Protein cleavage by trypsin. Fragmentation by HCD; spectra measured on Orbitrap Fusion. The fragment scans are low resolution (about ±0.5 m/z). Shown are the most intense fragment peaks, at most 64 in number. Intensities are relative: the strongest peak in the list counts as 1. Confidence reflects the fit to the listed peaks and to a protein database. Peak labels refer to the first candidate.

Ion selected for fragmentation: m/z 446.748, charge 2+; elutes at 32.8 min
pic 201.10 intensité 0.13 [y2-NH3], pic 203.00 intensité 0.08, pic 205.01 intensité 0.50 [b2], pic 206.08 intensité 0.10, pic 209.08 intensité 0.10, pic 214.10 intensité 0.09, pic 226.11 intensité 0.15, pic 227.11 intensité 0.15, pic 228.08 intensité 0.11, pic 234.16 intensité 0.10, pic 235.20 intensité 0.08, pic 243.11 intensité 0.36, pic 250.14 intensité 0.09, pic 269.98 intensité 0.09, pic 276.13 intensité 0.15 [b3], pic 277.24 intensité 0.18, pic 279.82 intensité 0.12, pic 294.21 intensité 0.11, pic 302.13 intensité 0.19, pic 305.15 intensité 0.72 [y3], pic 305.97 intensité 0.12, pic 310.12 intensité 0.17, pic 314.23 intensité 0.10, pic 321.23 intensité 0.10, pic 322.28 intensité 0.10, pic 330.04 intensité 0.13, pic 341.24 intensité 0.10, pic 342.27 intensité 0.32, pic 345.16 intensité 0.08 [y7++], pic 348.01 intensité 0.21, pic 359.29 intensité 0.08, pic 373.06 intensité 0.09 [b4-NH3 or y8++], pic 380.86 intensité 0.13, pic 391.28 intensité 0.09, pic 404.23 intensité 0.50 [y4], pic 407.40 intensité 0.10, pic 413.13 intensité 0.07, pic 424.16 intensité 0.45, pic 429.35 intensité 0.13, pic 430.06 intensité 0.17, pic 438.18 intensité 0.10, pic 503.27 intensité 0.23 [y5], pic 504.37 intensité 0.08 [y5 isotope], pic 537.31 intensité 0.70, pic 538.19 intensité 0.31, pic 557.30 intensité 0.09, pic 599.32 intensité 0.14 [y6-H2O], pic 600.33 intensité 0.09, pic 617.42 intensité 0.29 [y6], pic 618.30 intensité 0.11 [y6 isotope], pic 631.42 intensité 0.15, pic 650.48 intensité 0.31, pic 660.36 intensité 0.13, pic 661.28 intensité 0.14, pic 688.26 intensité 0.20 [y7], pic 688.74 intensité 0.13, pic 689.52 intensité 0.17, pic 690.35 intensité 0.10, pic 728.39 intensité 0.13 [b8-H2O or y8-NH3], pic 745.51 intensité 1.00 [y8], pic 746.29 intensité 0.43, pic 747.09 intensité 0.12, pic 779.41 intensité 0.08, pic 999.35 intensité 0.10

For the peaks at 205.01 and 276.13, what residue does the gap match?
They sit 71.12 apart, and that matches alanine (A) (residue mass 71.04).

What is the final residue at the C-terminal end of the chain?
K (lysine).

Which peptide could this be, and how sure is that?
FGANVVSAK
Reliability: firm, 99%

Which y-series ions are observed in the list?
y3, y4, y5, y6, y7 and y8.

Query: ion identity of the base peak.
m/z: 745.51 | Ion: y8 | Description: the last 8 residues (GANVVSAK), charge 1+